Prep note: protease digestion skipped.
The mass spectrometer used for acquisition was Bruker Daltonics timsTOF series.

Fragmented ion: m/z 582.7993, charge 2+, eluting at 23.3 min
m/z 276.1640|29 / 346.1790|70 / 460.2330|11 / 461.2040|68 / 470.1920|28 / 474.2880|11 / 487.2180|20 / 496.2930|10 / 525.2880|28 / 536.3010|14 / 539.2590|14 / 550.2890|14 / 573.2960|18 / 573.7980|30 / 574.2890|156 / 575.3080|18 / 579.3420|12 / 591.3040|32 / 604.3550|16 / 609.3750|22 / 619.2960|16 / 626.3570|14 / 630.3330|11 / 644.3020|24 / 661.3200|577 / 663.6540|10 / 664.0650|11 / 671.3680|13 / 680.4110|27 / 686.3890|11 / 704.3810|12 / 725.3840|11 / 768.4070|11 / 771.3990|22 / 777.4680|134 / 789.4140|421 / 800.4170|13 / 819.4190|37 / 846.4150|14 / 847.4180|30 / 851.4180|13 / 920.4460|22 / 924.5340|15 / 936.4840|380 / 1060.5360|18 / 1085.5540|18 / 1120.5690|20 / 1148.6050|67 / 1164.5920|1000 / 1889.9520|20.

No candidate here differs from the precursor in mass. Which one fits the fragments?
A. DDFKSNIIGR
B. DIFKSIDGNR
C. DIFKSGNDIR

B. How many b and y ions does each candidate match? 1 for A, 10 for B and 6 for C.

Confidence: 99%
Ions assigned:
* 1164.59 = precursor
* 661.32 = y6
* 789.41 = y7
* 936.48 = y8
* 574.29 = y5
* 346.18 = y3
* 461.20 = y4
* 819.42 = b7
* 591.30 = b5
* 573.80 = precursor-H2O²⁺
* 276.16 = FK internal
* 525.29 = y9²⁺
* 644.30 = y6-NH3
* 771.40 = y7-H2O
* 573.30 = b5-H2O
* 704.38 = b6
* 460.23 = y8-NH3²⁺
* 686.39 = b6-H2O